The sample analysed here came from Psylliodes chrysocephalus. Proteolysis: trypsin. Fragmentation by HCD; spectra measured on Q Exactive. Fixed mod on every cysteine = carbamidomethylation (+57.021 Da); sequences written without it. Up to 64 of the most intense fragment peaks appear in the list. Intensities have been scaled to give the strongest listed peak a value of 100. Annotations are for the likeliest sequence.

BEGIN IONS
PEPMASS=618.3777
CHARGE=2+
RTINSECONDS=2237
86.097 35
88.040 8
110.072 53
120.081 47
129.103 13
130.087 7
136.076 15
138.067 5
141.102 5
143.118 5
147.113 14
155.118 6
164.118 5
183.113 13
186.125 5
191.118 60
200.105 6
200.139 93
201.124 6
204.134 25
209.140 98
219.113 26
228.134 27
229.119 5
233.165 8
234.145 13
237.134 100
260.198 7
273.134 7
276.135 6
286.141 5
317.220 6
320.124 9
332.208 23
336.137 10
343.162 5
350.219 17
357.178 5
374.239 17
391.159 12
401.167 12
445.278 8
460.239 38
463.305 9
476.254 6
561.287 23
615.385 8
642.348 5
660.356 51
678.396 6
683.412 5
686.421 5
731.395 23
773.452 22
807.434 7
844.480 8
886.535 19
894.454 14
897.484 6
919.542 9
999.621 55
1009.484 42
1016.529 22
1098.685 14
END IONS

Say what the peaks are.
147.113 [y1 +K]; 204.134 [y2 +G]; 317.220 [y3 +I]; 374.239 [y4 +G]; 445.278 [y5 +A]; 615.385 [y7 +GL]; 686.421 [y8 +A]; 773.452 [y9 +S]; 886.535 [y10 +L]; 999.621 [y11 +L]; 1098.685 [y12 +V]; 237.134 [b2 +HV]; 350.219 [b3 +L]; 463.305 [b4 +L]; 678.396 [b7 +SAG]; 919.542 [b10 +LAG]; 129.103 [y1-H2O]; 130.087 [y1-NH3]; 186.125 [y2-H2O]; 332.208 [b3-H2O]; 209.140 [a2]; 183.113 [internal LS-H2O]; 201.124 [internal LS]; 86.097 [imm. L/I]; 110.072 [imm. H]

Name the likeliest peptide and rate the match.
HVLLSAGLAGIGK, confident
Probably mixed in: NIDSFPTSDLK, 2+, precursor 618.81. Ions: 228.134 [b2]; 260.198 [y2]; 343.162 [b3]; 660.356 [y6]; 894.454 [y8]; 1009.484 [y9]